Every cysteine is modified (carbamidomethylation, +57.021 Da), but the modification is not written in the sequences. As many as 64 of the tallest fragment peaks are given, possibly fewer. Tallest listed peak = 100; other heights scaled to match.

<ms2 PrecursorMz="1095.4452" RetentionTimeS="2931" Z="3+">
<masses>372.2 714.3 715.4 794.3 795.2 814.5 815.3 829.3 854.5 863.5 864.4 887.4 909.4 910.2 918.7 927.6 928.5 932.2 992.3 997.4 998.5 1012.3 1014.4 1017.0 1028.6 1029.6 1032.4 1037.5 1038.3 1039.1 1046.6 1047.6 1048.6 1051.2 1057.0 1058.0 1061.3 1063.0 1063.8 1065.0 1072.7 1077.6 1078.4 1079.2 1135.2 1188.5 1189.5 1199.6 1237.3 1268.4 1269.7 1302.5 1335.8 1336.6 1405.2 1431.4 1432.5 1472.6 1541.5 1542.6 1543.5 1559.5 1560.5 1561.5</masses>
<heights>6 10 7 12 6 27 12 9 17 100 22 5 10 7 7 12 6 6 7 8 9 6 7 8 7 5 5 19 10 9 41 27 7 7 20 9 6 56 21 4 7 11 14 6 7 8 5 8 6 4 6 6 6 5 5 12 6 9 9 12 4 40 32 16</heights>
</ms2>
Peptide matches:
1. ELVGDTGSQEGDNEQPSGSETEEDPSAS[Phospho]PQK (70%)
2. ELVGDTGSQEGDNEQPSGSETEEDPS[Phospho]ASPQK (20%)
Same sequence; the site is what is uncertain.
From protein: Small integral membrane protein 13 (Smim13, E9Q942); Species: Mus musculus; Measured neutral mass: 3283.314 Da
Peak assignments (first sequence):
372.2 → y_3+
794.3 → y_7+
909.4 → y_8+
1038.3 → y_9+
1268.4 → y_11+
1541.5 → y_14+
863.5 → y_16++
927.6 → y_17++
992.3 → y_18++
1199.6 → y_22++
887.4 → b_9+
1302.5 → b_13+
1431.4 → b_14+
1559.5 → b_15+
829.3 → b_16++
854.5 → y_16-H2O++
814.5 → y_16-H3PO4++ or y_15++
1188.5 → b_23++ or b_12+
1063.0 → p-H3PO4+++
795.2 → y_7+ iso1
1039.1 → y_9+ iso1
1432.5 → b_14+ iso1
1560.5 → b_15+ iso1

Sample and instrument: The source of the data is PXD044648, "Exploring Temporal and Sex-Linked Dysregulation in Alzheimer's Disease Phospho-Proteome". The material is from Mus musculus. Proteins were subjected to digestion with trypsin. Run on LTQ Orbitrap Elite, fragmented with CID. MS2 resolution: low (0.5 m/z tolerance).